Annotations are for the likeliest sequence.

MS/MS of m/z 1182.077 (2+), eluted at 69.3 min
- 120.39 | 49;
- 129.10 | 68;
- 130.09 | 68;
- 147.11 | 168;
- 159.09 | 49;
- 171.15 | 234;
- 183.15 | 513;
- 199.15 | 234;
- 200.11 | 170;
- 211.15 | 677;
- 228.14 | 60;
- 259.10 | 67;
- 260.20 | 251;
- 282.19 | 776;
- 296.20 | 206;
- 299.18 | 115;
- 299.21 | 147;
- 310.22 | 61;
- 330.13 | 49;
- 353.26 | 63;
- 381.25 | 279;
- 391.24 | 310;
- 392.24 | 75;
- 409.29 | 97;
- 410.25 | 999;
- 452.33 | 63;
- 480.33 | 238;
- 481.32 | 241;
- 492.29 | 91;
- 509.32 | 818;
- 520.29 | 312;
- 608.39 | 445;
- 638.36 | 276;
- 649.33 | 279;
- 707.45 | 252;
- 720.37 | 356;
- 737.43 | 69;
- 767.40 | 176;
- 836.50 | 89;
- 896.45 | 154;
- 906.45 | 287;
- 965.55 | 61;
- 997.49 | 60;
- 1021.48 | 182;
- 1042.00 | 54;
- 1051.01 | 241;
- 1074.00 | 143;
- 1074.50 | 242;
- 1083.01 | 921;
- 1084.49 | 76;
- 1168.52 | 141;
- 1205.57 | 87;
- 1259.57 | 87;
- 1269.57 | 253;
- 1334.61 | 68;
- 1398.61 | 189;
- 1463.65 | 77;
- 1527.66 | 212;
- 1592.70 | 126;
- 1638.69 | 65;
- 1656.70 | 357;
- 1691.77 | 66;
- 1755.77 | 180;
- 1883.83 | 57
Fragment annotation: 147.11 is y1+ +K; 260.20 is y2+ +L; 391.24 is y3+ +M; 520.29 is y4+ +E; 649.33 is y5+ +E; 720.37 is y6+ +A; 906.45 is y7+ +W; 1021.48 is y8+ +D; 1168.52 is y9+ +M(ox); 1269.57 is y10+ +T; 1398.61 is y11+ +E; 1527.66 is y12+ +E; 1656.70 is y13+ +E; 1755.77 is y14+ +V; 1883.83 is y15+ +Q; 1083.01 is y18++ +PLA; 199.15 is b2+ +VV; 296.20 is b3+ +P; 409.29 is b4+ +L; 480.33 is b5+ +A; 608.39 is b6+ +Q; 707.45 is b7+ +V; 836.50 is b8+ +E; 965.55 is b9+ +E; 129.10 is y1-H2O+; 130.09 is y1-NH3+; 1205.57 is y10-CH4SO+; 1334.61 is y11-CH4SO+; 1463.65 is y12-CH4SO+; 1592.70 is y13-CH4SO+; 1638.69 is y13-H2O+; 1691.77 is y14-CH4SO+; 1051.01 is y18-CH4SO++; 1074.00 is y18-H2O++; 1074.50 is y18-NH3++; 171.15 is a2+; 452.33 is a5+; 183.15 is PL-CO internal; 200.11 is AQ internal; 211.15 is PL internal; 228.14 is QV internal; 259.10 is EE internal; 282.19 is PLA internal; 299.18 is AQV internal; 310.22 is VPL internal; 330.13 is AEE internal; 381.25 is VPLA internal; 410.25 is PLAQ internal; 509.32 is PLAQV internal; 638.36 is PLAQVE internal; 159.09 is immonium W
Best hit: VVPLAQVEEETM(ox)DWAEEMLK, secure
Modifications: oxidation on M12; Molecular formula: C103H163N23O36S2; Calculated monoisotopic mass: 2362.1073 Da; Cleavages seen: 18 of 19; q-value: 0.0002; Neutral mass: 2362.139 Da; Order not shown by the fragments: none

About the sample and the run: Sample conditions: material: bacterial cells; medium: meat simulation medium; time: exponential growth phase. The digest was prepared with trypsin. MS instrument: Q Exactive HF-X | fragmentation: HCD.